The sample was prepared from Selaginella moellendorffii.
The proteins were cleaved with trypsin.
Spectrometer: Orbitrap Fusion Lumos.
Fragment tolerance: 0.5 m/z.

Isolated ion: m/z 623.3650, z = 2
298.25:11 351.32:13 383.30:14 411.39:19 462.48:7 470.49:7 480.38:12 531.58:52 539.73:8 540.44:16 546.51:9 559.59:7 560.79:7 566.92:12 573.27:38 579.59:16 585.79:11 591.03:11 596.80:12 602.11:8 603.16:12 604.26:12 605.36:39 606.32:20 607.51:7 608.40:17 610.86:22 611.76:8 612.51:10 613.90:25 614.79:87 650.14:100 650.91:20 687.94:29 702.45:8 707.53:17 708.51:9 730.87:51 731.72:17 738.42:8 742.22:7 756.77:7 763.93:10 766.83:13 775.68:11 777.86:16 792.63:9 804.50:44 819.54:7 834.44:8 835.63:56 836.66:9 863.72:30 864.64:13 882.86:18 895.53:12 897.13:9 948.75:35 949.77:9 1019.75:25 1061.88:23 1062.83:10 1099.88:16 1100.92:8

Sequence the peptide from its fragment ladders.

Precursor at m/z 623.3650 and 2+, hence neutral mass 1244.715 Da.

From a start of water plus a proton (19.018), the y ions read from the C-terminal end:
y 351.32: +332.30 = residues left unassigned
y 480.38: +129.06 = E
y 579.59: +99.21 = V
y 707.53: +127.94 = K/Q
y 835.63: +128.10 = K/Q
y 948.75: +113.12 = L/I
y 1061.88: +113.13 = L/I
Taking the last y ion from MH+ leaves 183.84 = a gap that fits A + L/I, or P + S (order open)

Take a proton (1.007) as the start and read the b series from the N-terminus:
b 298.25: +297.24 = residues left unassigned
b 411.39: +113.14 = L/I
b 539.73: +128.34 = K/Q
b 766.83: +227.10 = a gap that fits A + R, or K/Q + V, or L/I + N (order open)
b 1099.88: +333.05 = a gap that fits F + W, or M(+15.99) + W (order open)
Delta mass, final b ion to full peptide (MH+ minus water): 127.83 = K/Q

From b 1099.88, y 351.32 and the neutral mass: 204.47 = a gap that fits C + T, or F + G, or G + M(+15.99) (order open)

Result: [183.84]LL(K/Q)(K/Q)VE[204.47](K/Q), incomplete where a mass is shown. Read L as L or I.

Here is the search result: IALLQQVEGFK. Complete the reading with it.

IA weighs 184.121, for the gap of 183.84.
GF weighs 204.090, for the gap of 204.47.
The whole peptide comes to 1244.713 Da, against 1244.715 measured.

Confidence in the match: secure, 99%
Peak assignments: y3 at 351.32, y4 at 480.38, y5 at 579.59, y6 at 707.53, y7 at 835.63, y8 at 948.75, y9 at 1061.88, y9²⁺ at 531.58, b3 at 298.25, b4 at 411.39, b5 at 539.73, b7 at 766.83, b10 at 1099.88, y4-H2O at 462.48, precursor-H2O²⁺ at 614.79, y6 13C at 708.51, y7 13C at 836.66, y8 13C at 949.77, y9 13C at 1062.83, b10 13C at 1100.92